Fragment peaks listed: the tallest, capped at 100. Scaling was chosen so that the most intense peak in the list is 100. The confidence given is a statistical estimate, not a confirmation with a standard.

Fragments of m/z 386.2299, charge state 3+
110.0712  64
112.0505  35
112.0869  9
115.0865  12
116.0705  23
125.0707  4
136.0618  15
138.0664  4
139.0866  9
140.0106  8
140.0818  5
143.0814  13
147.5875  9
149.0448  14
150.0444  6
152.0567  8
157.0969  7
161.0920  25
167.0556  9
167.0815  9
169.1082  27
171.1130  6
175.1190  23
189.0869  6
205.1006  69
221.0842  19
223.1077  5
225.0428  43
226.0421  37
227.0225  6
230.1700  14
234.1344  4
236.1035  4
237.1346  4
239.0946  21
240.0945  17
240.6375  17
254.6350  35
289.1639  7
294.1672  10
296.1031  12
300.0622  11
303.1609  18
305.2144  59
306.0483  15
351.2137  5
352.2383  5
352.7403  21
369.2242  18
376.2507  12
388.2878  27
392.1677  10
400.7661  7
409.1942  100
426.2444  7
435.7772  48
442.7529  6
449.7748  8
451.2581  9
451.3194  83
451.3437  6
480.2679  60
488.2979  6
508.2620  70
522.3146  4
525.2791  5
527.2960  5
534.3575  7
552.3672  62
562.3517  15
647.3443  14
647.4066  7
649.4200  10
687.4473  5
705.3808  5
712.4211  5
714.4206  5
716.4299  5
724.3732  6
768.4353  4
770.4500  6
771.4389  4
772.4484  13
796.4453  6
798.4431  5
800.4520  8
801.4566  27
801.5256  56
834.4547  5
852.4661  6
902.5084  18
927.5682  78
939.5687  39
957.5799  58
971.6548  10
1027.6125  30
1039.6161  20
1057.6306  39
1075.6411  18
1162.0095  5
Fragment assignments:
- y1 +K(tmtpro), 451.3194
- y2 +T, 552.3672
- y3 +P, 649.4200
- b2 +HR, 294.1672
- b2 2+, 147.5875
- b3 +D, 409.1942
- b3 2+, 205.1006
- b4 +V, 508.2620
- b4 2+, 254.6350
- b5 2+ +P, 303.1609
- y2-H2O, 534.3575
- b3-NH3, 392.1677
- a4, 480.2679
- imm. H, 110.0712
- imm. R-NH3, 112.0869
- tag ion, 305.2144
Likeliest peptide: HRDVPTK(tmtpro)
Chance of being right: 90%
Modified residues: a TMTpro tag on K7 | Matched intensity: 35% | Bond coverage: 5 of 6 | Taxon: Rattus norvegicus

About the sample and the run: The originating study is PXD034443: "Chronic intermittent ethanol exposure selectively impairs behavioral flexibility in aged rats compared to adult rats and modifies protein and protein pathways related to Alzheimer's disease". The sample material stems from Rattus norvegicus. Experimental condition: material: hippocampus; time: young adult (8 weeks old at start); extract: phosphopeptide enrichment; tmt mix: ethanol gavage and water gavage rats; fraction: 10. The peptides come from proteins digested with trypsin. MS instrument: Q Exactive HF.